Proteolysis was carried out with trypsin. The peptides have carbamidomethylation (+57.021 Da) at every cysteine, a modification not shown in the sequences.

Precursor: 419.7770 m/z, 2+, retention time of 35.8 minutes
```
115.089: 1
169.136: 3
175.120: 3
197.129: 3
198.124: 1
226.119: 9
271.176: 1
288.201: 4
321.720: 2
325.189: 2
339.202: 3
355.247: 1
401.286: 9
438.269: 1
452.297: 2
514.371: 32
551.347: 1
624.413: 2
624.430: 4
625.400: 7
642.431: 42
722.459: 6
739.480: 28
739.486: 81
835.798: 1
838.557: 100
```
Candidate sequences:
1. VPQLILR	0.99
Elemental formula: C39H71N11O9 | Matched intensity: 74% | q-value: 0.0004 | Order not shown by the fragments: none
Ion assignments:
```
115.089: 1 "?"
169.136: 3 "a2"
175.120: 3 "y1"
197.129: 3 "b2"
198.124: 1 "int(PQ-CO)"
226.119: 9 "int(PQ)"
271.176: 1 "y2-NH3"
288.201: 4 "y2"
321.720: 2 "y5^2"
325.189: 2 "b3"
339.202: 3 "int(PQL)"
355.247: 1 "?"
401.286: 9 "y3"
438.269: 1 "b4"
452.297: 2 "?"
514.371: 32 "y4"
551.347: 1 "b5"
624.413: 2 "?"
624.430: 4 "?"
625.400: 7 "y5-NH3"
642.431: 42 "y5"
722.459: 6 "y6-NH3"
739.480: 28 "y6"
739.486: 81 "?"
835.798: 1 "?"
838.557: 100 "precursor"
```